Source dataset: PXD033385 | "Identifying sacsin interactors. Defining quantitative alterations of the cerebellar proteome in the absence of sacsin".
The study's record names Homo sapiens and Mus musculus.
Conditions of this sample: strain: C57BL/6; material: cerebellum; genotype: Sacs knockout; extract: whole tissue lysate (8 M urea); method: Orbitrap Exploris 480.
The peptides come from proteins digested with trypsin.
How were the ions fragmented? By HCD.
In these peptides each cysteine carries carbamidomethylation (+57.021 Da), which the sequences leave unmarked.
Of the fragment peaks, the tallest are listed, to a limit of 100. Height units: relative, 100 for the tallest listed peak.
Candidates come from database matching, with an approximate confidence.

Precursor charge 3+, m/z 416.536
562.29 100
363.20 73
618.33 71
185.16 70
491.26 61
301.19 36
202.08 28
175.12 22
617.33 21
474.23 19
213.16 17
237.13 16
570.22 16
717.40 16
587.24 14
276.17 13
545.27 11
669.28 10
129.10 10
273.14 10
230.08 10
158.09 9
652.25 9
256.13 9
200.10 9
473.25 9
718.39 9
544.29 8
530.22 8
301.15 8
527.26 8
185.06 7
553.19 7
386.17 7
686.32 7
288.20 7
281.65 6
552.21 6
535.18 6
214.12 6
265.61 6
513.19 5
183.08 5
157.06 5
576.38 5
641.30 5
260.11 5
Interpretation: SNVNDGVAQSTR (confidence 0.99)
Modifications: none
Molecular formula: C48H82N18O21
Theoretical neutral mass: 1246.5902 Da
Bonds covered: 9 of 11
Protein: Triosephosphate isomerase (Tpi1, P17751)
Residues: 195-206
Residues the ladder does not order: S1-N2, N4-D5
Annotated peaks: {"y1-NH3": 158.09, "y1": 175.12, "b2-NH3": 185.06, "int. AQ": 200.10, "b2": 202.08, "int. NV": 214.12, "int. ND": 230.08, "y4-H2O++": 237.13, "y5-NH3++": 273.14, "y2": 276.17, "y5++": 281.65, "b3": 301.15, "y3": 363.20, "y4-H2O": 473.25, "y9++": 474.23, "y4": 491.26, "b5-NH3": 513.19, "b5": 530.22, "y5-H2O": 544.29, "y5-NH3": 545.27, "y5": 562.29, "b6-NH3": 570.22, "b6": 587.24, "b7-NH3": 669.28, "b7": 686.32, "y7": 718.39}